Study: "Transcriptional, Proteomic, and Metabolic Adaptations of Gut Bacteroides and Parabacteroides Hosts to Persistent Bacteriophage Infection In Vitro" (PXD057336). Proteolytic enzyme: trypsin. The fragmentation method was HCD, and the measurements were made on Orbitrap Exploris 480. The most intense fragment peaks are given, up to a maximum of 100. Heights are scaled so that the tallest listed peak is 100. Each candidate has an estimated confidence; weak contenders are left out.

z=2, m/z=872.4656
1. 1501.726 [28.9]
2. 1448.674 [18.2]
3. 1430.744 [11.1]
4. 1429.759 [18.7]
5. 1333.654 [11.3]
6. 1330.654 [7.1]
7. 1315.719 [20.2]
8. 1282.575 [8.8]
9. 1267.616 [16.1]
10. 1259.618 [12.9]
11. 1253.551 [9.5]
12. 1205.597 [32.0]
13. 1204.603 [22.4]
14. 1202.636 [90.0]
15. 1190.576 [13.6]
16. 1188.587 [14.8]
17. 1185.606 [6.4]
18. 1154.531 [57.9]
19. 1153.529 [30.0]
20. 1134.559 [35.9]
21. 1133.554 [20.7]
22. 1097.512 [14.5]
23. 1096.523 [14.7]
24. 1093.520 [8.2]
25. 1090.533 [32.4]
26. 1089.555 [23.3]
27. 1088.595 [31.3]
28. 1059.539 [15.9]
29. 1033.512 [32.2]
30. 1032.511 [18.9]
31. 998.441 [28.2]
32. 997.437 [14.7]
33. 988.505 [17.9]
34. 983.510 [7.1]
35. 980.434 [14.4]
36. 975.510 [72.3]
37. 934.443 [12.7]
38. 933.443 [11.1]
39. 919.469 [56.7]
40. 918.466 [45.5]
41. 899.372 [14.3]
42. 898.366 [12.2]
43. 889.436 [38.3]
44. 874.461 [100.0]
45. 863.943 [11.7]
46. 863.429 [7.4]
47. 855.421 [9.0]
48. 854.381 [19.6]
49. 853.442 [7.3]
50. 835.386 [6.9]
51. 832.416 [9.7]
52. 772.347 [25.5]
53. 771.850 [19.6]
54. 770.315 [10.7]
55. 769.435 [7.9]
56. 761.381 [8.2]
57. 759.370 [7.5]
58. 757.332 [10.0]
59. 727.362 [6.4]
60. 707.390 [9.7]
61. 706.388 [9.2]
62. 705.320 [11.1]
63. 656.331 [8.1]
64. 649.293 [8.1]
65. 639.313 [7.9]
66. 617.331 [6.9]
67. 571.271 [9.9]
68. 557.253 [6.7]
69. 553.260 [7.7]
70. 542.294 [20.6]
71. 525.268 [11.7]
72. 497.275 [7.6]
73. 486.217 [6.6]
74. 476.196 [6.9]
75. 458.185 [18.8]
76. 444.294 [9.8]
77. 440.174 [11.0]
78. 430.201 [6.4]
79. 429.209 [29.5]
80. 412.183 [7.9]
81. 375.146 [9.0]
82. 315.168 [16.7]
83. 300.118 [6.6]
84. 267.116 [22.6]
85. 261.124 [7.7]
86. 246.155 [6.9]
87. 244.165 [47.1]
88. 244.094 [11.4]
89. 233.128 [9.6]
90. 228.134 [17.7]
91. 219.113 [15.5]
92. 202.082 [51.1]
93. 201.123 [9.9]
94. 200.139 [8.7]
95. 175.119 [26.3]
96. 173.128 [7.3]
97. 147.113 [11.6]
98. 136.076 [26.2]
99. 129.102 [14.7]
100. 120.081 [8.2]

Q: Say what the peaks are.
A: 175.119 [y1 +R]; 874.461 [y8]; 975.510 [y9 +T]; 1088.595 [y10 +L]; 1202.636 [y11 +N]; 1315.719 [y12 +I]; 1429.759 [y13 +N]; 202.082 [b2 +SN]; 315.168 [b3 +I]; 429.209 [b4 +N]; 542.294 [b5 +I]; 656.331 [b6 +N]; 1185.606 [y11-NH3]; 412.183 [b4-NH3]; 525.268 [b5-NH3]; 639.313 [b6-NH3]; 853.442 [b8-NH3]; 863.943 [prec-NH3²⁺]

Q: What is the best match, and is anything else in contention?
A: SNININLTPTTEASIR [99%]
Likely co-fragmented peptide: GTDTTIGVVEGM[Oxidation]QFDR, charge 2, m/z 871.40; its peaks: 476.196 [b5]; 898.366 [y7]; 997.437 [y8]; 1153.529 [y10]